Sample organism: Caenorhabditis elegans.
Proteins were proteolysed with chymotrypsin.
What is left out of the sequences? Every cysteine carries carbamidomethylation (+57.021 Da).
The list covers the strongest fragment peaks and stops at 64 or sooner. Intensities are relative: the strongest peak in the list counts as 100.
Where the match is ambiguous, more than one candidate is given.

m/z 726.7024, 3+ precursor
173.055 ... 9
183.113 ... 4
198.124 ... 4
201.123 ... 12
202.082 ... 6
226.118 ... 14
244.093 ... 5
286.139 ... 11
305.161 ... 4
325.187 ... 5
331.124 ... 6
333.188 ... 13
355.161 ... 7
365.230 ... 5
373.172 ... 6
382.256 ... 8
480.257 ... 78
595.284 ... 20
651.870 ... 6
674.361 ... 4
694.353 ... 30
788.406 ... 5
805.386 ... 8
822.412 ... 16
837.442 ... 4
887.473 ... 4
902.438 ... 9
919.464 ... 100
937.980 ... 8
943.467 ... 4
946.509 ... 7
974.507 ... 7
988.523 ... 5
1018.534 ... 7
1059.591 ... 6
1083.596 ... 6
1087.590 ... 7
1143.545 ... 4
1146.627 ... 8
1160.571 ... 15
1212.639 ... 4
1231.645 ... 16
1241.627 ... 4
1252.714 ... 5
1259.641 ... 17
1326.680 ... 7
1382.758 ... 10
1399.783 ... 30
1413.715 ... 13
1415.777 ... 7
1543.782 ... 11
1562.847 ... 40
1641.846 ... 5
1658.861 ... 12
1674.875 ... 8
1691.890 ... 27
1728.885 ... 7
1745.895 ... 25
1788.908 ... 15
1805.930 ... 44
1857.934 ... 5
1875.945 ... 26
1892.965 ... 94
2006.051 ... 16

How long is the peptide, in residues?
The peptide is 19 residues long.

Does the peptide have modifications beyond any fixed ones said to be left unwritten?
No, none.

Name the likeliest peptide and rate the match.
1) GDLSNEYPRKVPQVDGTRF, near certain

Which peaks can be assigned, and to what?
b2+ 173.055 | internal LS-H2O 183.113 | internal PQ-CO 198.124 | internal LS 201.123 | internal SN 202.082 | internal PQ 226.118 | internal NE 244.093 | b3+ 286.139 | y2-NH3+ 305.161 | internal VPQ 325.187 | internal SNE 331.124 | b4-H2O+ 355.161 | b4+ 373.172 | internal PRK 382.256 | y4+ 480.257 | y5+ 595.284 | y11++ 651.870 | y6+ 694.353 | y7-NH3+ 805.386 | y7+ 822.412 | y14-H2O++ 837.442 | y8-NH3+ 902.438 | y8+ 919.464 | y16-H2O++ 937.980 | y9+ 1018.534 | b10-NH3+ 1143.545 | y10+ 1146.627 | b10+ 1160.571 | a11+ 1231.645 | b11-H2O+ 1241.627 | b11+ 1259.641 | y12-NH3+ 1382.758 | y12+ 1399.783 | y13+ 1562.847 | y14-NH3+ 1674.875 | y14+ 1691.890 | y15-NH3+ 1788.908 | y15+ 1805.930 | y16-NH3+ 1875.945 | y16+ 1892.965 | y17+ 2006.051

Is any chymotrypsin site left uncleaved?
Missed cleavages: 1; C-terminal to L3.

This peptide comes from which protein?
Cytochrome b-c1 complex subunit 1, mitochondrial (ucr-1, P98080), residues 240 to 258.